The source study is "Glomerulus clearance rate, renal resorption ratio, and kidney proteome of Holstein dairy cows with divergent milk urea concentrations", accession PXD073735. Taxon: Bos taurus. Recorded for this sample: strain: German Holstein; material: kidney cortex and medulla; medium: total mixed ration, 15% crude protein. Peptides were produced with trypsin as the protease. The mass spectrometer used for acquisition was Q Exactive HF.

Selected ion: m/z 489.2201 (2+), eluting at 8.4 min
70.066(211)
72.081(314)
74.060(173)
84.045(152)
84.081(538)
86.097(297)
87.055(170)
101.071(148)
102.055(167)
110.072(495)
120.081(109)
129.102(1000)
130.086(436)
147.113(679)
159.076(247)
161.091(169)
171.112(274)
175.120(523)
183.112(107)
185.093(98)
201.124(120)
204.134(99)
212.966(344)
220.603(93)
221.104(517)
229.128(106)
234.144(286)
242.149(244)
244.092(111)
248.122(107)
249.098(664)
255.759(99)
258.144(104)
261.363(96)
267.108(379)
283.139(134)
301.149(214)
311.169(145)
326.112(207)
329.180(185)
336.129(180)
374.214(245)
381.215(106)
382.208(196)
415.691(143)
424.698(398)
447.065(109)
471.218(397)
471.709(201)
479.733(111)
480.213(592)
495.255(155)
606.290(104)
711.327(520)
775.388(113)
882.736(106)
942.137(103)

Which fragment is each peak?
129.102 → y1-H2O+
147.113 → y1+
249.098 → b2-H2O+
480.213 → prec-H2O++
84.081 → imm. K-NH3
711.327 → y6+
110.072 → imm. H
130.086 → y1-NH3+
424.698 → y7++
267.108 → b2+
234.144 → y2+
336.129 → b3-H2O+
87.055 → imm. N
102.055 → a1+
495.255 → y4+
84.045 → imm. E-H2O
415.691 → y7-H2O++
120.081 → imm. F
381.215 → y3+
606.290 → y5-H2O+

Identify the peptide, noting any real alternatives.
EHSENFSK
Confidence in the match: 0.99